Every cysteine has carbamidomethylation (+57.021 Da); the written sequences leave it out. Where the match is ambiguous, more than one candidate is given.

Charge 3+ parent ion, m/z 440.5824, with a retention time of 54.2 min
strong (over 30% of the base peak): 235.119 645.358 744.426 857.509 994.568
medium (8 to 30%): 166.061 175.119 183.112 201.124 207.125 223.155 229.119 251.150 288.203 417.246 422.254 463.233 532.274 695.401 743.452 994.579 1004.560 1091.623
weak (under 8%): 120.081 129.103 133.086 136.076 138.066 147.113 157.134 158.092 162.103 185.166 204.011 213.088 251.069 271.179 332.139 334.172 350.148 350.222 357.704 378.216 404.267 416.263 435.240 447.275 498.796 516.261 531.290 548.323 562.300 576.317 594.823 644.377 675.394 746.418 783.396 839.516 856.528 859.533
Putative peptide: LDPHLVLDQ[+0.9840]LR, probability 99%
Modified residues: deamidation on Q9
Elemental formula: C59H98N16O18
Theoretical neutral mass: 1318.7245 Da
Precursor error: +0.7 ppm
Bonds covered: 9 of 10
Measured neutral mass: 1318.725 Da
Fragment matches: y(1)-NH3 (158.09) | y(1) (175.12) | a(2) (201.12) | internal PH-CO (207.13) | internal DP (213.09) | internal HL-CO (223.16) | b(2) (229.12) | internal PH (235.12) | internal HL (251.15) | y(2)-NH3 (271.18) | y(2) (288.20) | internal DPH (350.15) | internal HLV (350.22) | y(3) (417.25) | internal PHLV (447.28) | b(4) (463.23) | y(4) (532.27) | a(5) (548.32) | b(5) (576.32) | y(10)-H2O(2+) (594.82) | y(5) (645.36) | y(6) (744.43) | y(7) (857.51) | y(8) (994.57) | y(9) (1091.62)

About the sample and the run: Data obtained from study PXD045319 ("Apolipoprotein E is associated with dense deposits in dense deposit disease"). Material from Homo sapiens was analysed. Recorded for this sample: material: laser-microdissected glomeruli (FFPE kidney biopsy). Peptides were produced with trypsin as the protease.